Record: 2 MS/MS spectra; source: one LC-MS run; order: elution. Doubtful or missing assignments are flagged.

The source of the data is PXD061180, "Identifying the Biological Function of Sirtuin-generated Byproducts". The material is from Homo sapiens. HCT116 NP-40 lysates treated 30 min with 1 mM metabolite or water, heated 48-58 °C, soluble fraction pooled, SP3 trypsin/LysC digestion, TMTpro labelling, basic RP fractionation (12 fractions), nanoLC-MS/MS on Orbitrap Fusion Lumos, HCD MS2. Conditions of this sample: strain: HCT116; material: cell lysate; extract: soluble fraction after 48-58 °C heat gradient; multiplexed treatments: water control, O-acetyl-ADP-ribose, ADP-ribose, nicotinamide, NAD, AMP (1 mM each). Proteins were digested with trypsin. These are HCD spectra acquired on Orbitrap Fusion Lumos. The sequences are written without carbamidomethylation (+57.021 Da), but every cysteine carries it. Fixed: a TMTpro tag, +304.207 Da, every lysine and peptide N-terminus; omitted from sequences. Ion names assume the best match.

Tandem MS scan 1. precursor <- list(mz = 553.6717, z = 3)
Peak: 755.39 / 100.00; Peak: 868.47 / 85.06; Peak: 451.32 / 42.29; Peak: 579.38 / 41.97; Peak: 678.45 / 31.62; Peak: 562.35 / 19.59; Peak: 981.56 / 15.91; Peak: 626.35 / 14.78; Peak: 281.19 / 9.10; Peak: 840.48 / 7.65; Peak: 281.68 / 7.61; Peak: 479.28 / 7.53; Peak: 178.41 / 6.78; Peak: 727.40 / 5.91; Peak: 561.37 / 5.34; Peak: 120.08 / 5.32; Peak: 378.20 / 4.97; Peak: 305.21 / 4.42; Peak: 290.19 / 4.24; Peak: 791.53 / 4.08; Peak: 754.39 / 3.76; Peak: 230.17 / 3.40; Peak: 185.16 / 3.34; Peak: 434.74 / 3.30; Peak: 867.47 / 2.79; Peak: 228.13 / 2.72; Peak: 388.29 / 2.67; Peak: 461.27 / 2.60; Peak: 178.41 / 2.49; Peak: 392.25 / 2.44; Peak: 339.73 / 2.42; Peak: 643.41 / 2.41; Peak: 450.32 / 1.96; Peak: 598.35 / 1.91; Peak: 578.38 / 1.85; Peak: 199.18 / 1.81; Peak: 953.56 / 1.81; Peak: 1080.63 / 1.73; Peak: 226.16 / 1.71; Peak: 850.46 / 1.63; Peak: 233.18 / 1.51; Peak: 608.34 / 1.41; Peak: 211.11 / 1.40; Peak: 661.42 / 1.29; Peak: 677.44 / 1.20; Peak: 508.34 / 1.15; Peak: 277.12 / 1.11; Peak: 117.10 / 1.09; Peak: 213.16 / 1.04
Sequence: unassigned

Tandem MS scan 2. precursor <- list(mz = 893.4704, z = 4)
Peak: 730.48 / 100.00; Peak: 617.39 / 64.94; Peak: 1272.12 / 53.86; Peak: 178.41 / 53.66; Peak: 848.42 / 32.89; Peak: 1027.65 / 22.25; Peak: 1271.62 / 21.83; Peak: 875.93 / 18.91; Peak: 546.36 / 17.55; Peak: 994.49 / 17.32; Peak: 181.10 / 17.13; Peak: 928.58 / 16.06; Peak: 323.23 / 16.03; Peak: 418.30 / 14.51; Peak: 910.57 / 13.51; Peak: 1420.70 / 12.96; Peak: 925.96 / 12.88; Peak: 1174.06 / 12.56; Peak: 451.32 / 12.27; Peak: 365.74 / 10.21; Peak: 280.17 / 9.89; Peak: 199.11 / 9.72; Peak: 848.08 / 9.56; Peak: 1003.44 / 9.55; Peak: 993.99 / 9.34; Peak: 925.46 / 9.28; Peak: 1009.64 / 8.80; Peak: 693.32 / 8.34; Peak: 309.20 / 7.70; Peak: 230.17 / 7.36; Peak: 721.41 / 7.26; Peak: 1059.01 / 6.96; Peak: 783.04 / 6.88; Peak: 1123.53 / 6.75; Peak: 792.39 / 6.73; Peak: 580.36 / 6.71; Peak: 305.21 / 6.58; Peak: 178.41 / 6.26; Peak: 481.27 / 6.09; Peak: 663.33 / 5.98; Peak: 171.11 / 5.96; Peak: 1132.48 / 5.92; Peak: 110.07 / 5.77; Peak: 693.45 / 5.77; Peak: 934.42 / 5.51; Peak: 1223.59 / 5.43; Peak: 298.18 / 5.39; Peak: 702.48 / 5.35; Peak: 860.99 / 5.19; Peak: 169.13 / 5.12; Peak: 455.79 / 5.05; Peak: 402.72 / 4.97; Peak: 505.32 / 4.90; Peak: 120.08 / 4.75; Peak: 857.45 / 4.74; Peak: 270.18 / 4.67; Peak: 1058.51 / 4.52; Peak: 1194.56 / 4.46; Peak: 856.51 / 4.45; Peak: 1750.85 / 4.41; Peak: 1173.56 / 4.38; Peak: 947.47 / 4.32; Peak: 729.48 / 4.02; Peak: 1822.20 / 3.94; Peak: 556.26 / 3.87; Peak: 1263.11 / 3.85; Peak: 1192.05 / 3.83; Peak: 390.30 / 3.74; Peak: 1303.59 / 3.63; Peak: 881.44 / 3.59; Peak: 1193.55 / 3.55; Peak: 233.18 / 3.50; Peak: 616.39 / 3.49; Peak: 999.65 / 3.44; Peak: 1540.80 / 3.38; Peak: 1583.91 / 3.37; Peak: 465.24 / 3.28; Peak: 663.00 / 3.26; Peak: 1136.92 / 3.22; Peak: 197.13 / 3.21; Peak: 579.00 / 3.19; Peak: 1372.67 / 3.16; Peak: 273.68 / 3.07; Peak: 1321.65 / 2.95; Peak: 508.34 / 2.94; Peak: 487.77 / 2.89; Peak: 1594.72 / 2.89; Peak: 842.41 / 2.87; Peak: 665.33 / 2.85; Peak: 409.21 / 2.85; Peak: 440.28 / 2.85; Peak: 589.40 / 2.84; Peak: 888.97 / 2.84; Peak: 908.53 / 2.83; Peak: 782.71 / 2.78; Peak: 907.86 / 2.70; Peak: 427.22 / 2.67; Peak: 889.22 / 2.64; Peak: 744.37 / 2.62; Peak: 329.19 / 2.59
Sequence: none found